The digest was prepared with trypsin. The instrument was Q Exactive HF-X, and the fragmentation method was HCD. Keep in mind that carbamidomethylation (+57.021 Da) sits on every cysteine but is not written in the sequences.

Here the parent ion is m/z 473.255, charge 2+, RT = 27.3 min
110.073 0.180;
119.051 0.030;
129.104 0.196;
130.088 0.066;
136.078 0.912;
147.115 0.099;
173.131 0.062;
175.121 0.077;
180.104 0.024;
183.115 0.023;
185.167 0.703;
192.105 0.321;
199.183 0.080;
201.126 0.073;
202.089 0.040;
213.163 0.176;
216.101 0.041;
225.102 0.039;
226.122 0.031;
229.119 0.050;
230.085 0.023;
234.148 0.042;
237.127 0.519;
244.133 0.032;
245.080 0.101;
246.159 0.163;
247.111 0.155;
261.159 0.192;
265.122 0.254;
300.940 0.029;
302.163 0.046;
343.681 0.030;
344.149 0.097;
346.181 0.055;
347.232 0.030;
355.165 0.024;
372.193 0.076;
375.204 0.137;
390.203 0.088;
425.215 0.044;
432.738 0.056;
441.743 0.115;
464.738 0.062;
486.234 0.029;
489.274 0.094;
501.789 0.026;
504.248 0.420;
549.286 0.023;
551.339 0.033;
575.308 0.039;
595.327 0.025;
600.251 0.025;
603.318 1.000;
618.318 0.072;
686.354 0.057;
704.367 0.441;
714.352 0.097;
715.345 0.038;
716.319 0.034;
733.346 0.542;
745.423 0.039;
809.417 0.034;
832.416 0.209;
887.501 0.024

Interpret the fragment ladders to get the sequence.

Precursor neutral mass is 944.495 Da (m/z 473.255, charge state 2+).

y series from the C-terminal end, starting value H2O + H+ (19.018):
y1 147.115: +128.097 = K
y2 261.159: +114.044 = N
y3 390.203: +129.044 = E
y4 489.274: +99.071 = V
y5 618.318: +129.044 = E
y6 733.346: +115.028 = D
y7 832.416: +99.070 = V
Spacing between the final y ion and MH+: 113.09 = L/I

We match the spectrum to IVDEVENK, calculated mass 944.481 Da. The mass differences alone cannot distinguish L from I.

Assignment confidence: secure
Fragment annotation: y1 (147.115), y2 (261.159), y3 (390.203), y4 (489.274), y5 (618.318), y6 (733.346), y7 (832.416), b2 (213.163), y1-H2O (129.104), y1-NH3 (130.088), y2-NH3 (244.133), y3-H2O (372.193), y6-NH3 (716.319), a2 (185.167), parent-NH3^2 (464.738), int VDE (344.149)